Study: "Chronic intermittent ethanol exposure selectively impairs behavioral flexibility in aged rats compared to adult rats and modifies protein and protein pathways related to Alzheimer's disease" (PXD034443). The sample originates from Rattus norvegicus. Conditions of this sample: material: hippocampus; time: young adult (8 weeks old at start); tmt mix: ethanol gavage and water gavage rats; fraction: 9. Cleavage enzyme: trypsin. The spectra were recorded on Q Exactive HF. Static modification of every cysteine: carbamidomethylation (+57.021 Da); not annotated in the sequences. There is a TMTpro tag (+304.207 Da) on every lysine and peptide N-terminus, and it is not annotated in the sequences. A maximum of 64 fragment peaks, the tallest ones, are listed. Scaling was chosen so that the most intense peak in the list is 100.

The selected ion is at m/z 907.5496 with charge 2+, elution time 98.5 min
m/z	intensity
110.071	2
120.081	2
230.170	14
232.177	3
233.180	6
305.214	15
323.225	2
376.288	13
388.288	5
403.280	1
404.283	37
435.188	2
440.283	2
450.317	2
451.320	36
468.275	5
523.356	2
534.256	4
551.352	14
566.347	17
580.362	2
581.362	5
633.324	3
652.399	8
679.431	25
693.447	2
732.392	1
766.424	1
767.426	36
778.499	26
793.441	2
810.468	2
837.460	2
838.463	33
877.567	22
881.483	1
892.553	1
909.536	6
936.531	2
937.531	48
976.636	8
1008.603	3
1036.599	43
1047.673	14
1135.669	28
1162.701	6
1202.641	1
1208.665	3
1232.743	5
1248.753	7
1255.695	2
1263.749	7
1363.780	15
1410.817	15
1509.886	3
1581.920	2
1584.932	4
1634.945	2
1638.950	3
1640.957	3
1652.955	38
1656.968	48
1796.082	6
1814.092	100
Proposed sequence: VFTDAVVVLDK
Posterior probability: 0.99
Modified residues: only the fixed ones; Chemical formula: C72[13C]14H142N14[15N]4O23; Theoretical neutral mass: 1813.0846 Da; Error: +0.0 ppm; Intensity explained: 76%; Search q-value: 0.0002; From protein: Ras-specific guanine nucleotide-releasing factor 1 (Rasgrf1, P28818); Residues: 665-675; Stretches of unproven order: none
Peaks accounted for:
* 1814.09 = precursor
* 937.53 = b6
* 1036.60 = b7
* 404.28 = b1
* 451.32 = y1
* 767.43 = b4
* 838.46 = b5
* 1135.67 = b8
* 778.50 = y4
* 679.43 = y3
* 877.57 = y5
* 566.35 = y2
* 305.21 = intact tag
* 1410.82 = y10
* 1363.78 = b10
* 1047.67 = y7
* 551.35 = b2
* 376.29 = a1
* 976.64 = y6
* 652.40 = b3
* 1248.75 = b9
* 1263.75 = y9
* 909.54 = a6
* 1162.70 = y8
* 1008.60 = a7
* 435.19 = int. FTDA
* 810.47 = a5
* 120.08 = imm F
* 523.36 = a2